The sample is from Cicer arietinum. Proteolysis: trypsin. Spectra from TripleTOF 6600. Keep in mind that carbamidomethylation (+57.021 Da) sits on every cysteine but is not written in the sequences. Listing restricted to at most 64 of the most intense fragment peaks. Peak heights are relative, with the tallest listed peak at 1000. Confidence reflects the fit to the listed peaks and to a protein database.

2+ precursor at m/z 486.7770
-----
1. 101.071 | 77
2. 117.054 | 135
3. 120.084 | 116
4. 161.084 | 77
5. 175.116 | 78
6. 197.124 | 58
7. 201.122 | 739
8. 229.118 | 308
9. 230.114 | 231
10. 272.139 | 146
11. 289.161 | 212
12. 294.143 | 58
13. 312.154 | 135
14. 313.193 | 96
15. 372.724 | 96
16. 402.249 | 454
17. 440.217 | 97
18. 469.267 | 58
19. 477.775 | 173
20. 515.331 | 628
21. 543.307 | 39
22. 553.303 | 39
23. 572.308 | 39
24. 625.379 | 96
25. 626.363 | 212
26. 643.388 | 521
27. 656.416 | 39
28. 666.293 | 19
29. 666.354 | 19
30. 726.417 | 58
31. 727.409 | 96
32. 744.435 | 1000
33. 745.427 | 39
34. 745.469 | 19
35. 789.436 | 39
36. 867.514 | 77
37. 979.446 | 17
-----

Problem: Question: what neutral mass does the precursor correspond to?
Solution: Result 971.539 Da; calc: (m/z − 1.00728) × 2.

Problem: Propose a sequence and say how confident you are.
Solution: DLTQLINR, probability 99%

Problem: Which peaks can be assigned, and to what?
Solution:
101.071 → immonium Q
175.116 → y1
201.122 → a2
229.118 → b2
230.114 → int(TQ)
272.139 → y2-NH3
289.161 → y2
312.154 → b3-H2O
372.724 → y6(2+)
402.249 → y3
440.217 → b4-H2O
477.775 → precursor-H2O(2+)
515.331 → y4
553.303 → b5-H2O
626.363 → y5-NH3
643.388 → y5
726.417 → y6-H2O
727.409 → y6-NH3
744.435 → y6

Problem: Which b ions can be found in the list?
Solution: b2.

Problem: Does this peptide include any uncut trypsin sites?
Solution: None present.

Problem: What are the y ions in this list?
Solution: y1, y2, y3, y4, y5 and y6.